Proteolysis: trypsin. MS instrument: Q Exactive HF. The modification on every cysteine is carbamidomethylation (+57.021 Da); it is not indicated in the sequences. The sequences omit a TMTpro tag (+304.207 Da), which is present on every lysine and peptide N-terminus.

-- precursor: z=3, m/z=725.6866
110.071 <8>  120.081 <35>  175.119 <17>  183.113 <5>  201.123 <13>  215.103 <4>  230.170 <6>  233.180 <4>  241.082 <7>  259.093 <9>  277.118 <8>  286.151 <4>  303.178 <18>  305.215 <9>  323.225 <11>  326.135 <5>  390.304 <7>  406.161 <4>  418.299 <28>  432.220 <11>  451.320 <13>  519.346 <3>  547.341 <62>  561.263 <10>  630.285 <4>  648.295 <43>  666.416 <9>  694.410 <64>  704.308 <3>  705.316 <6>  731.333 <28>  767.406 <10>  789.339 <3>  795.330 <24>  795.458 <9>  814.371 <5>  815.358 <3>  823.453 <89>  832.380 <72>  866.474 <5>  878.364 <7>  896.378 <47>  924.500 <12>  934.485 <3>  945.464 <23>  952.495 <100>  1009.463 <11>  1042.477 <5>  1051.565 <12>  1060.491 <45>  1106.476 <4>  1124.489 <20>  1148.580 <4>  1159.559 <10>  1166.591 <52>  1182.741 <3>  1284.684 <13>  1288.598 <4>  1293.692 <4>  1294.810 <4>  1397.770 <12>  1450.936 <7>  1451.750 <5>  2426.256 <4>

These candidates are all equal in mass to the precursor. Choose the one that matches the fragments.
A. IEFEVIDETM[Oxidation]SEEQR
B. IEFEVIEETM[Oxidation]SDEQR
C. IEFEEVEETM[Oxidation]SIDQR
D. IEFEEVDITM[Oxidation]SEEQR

Answer D: IEFEEVDITM[Oxidation]SEEQR. b and y ions with a match: 11 for A, 8 for B, 9 for C and 16 for D.

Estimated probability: 99%
Peak identities: y(1) = 175.119 | y(2) = 303.178 | y(3) = 432.220 | y(4) = 561.263 | y(5) = 648.295 | y(6) = 795.330 | y(7) = 896.378 | y(8) = 1009.463 | y(9) = 1124.489 | b(1) = 418.299 | b(2) = 547.341 | b(3) = 694.410 | b(4) = 823.453 | b(5) = 952.495 | b(6) = 1051.565 | b(7) = 1166.591 | y(2)-NH3 = 286.151 | y(5)-H2O = 630.285 | y(6)-CH4SO = 731.333 | y(7)-CH4SO = 832.380 | y(7)-H2O = 878.364 | y(8)-CH4SO = 945.464 | y(9)-CH4SO = 1060.491 | y(9)-H2O = 1106.476 | y(10)-CH4SO = 1159.559 | y(11)-CH4SO = 1288.598 | b(5)-H2O = 934.485 | b(7)-H2O = 1148.580 | a(1) = 390.304 | a(2) = 519.346 | a(3) = 666.416 | a(4) = 795.458 | a(5) = 924.500 | internal-VD = 215.103 | internal-EE-H2O = 241.082 | internal-EE = 259.093 | internal-EF = 277.118 | internal-EFE = 406.161 | imm(F) = 120.081 | whole tag = 305.215